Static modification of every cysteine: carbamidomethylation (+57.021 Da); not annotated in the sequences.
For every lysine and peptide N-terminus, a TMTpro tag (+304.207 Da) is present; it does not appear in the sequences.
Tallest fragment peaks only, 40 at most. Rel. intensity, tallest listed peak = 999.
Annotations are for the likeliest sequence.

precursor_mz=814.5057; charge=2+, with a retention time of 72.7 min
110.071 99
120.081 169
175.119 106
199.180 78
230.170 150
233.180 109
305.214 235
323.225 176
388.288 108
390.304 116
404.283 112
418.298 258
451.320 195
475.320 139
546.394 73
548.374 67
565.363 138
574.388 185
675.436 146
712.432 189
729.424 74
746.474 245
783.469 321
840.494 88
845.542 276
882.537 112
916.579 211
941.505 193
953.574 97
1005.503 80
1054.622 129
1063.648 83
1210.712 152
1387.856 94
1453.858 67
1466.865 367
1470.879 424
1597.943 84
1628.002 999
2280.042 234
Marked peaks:
- 451.320: y1
- 565.363: y2
- 712.432: y3
- 783.469: y4
- 882.537: y5
- 953.574: y6
- 1054.622: y7
- 1210.712: y9
- 418.298: b1
- 475.320: b2
- 574.388: b3
- 675.436: b4
- 746.474: b5
- 845.542: b6
- 916.579: b7
- 1063.648: b8
- 390.304: a1
- 546.394: a3
- 1628.002: precursor
- 120.081: imm. F
- 305.214: whole tag
Rank 1: IGVTAVAFNK (prob. 0.99)
Modifications: only the fixed ones
Elemental formula: C63[13C]14H128N14[15N]4O19
Calculated monoisotopic mass: 1626.9954 Da
Intensity explained: 62%
Species: Rattus norvegicus
Termini: one end was not made by the enzyme
Order not fixed by the main ion series: none

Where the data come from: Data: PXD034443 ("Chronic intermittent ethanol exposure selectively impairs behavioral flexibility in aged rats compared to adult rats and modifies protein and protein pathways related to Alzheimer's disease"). The sample comes from Rattus norvegicus. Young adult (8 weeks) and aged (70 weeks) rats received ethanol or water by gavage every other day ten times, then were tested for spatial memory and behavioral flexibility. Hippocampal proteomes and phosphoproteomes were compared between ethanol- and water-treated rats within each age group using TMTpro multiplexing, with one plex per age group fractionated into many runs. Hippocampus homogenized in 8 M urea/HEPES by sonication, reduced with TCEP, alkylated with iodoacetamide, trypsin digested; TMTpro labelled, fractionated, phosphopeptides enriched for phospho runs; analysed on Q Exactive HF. Recorded for this sample: material: hippocampus; time: aged (70 weeks old at start); tmt mix: ethanol gavage and water gavage rats; fraction: 20. Proteolytic enzyme: trypsin. The instrument was Q Exactive HF.